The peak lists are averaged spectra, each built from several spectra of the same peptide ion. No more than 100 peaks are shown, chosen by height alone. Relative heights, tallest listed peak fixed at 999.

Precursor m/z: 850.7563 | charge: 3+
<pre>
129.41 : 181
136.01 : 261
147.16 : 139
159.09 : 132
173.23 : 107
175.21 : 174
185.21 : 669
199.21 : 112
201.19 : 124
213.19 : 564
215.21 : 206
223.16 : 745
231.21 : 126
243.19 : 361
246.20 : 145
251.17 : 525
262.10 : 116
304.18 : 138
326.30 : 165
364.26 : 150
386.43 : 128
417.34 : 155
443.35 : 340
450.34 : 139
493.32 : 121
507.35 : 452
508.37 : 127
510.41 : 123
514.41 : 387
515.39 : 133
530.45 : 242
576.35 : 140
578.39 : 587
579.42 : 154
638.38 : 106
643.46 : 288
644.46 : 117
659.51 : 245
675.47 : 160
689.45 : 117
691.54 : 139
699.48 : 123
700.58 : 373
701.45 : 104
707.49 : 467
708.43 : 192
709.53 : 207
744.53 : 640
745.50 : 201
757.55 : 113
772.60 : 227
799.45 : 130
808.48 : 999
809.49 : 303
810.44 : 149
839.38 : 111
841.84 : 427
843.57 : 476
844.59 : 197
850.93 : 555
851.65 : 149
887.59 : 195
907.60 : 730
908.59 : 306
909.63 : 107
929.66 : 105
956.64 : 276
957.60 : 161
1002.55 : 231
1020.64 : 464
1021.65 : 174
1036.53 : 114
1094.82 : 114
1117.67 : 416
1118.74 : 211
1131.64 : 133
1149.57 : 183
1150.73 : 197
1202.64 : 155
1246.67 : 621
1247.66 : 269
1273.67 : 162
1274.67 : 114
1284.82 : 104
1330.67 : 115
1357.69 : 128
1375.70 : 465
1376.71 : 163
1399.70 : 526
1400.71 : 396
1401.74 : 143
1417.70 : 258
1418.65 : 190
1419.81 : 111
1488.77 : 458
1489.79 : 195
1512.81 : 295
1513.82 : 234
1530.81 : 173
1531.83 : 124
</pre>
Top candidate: SYIETVWDHAAGSIIVTEAGGM(+15.99)VK
Confidence: almost certain
PTMs: oxidation on M22
Formula: C113H176N28O37S
Calculated mass: 2549.2472 Da
Backbone bonds with an ion: 17 of 23
Residues whose order the peaks leave open: S1-Y2, T5-V6, W7-H9, G21-M22
Annotated peaks: 808.48 y8, 223.16 a2, 907.60 y9, 578.39 y6, 1399.70 b13-H2O, 251.17 b2, 707.49 y7, 1020.64 y10, 507.35 y5, 1400.71 b13-H2O isotope, 700.58 b13-H2O++, 908.59 y9 isotope, 809.49 y8 isotope, 1512.81 b14-H2O, 136.01 imm Y, 1417.70 b13, 1513.82 b14-H2O isotope, 709.53 b13++, 1150.73 y22++, 708.43 y7 isotope, 1418.65 b13 isotope, 1021.65 y10 isotope, 1530.81 b14, 1273.67 b11, 1202.64 b10 or b23++, 579.42 y6 isotope, 364.26 b3, 246.20 y2, 576.35 b5-H2O, 450.34 y4, 147.16 y1, 1131.64 b9, 159.09 imm W, 508.37 y5 isotope, 1531.83 b14 isotope, 493.32 b4, 689.45 y7-H2O, 1330.67 b12, 1274.67 b11 isotope, 929.66 y18++

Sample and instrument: The sample is from Zea mays. The fragmentation method was HCD. The fragment scans are low resolution (about ±0.5 m/z).